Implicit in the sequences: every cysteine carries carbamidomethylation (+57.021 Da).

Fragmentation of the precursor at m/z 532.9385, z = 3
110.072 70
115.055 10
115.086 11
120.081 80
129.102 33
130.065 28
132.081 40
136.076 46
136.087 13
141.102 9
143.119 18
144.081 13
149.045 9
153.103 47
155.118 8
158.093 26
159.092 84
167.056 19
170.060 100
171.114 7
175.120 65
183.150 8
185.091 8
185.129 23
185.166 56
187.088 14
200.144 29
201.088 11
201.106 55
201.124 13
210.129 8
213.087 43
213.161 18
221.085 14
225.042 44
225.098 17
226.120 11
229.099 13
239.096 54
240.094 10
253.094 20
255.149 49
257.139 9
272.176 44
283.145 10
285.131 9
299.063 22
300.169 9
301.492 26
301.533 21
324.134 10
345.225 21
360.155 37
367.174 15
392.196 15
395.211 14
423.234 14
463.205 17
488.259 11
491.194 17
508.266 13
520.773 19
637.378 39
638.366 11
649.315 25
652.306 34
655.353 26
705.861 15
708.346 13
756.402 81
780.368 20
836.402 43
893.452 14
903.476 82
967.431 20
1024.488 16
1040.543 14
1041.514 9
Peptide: WLAADHFTFLGYR, 0.99
Modified residues: none
Theoretical neutral mass: 1595.7885 Da
Precursor mass error: +3.2 ppm
Backbone bonds with an ion: 8 of 12
Observed mass: 1595.794 Da
Order not shown by the fragments: A3-D5, F9-L10, G11-Y12
Fragment ions:
175.120 y1+
395.211 y3+
655.353 y5+
756.402 y6+
903.476 y7+
1040.543 y8+
520.773 y8++
649.315 y11++
705.861 y12++
300.169 b2+
158.093 y1-NH3+
272.176 a2+
110.072 imm H
120.081 imm F
136.076 imm Y
159.092 imm W
Looks chimeric with: VIPDFMLQGGDFTR/3 at m/z 532.60, with b2+ 213.161, y3+ 423.234, y6+ 652.306, y7+ 780.368, y8+ 893.452, y9+ 1024.488

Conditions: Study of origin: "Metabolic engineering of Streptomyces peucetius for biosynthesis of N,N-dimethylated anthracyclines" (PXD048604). Organism: Streptomyces peucetius subsp. caesius. Enzyme: trypsin. Note that the data were acquired on Q Exactive HF with HCD fragmentation.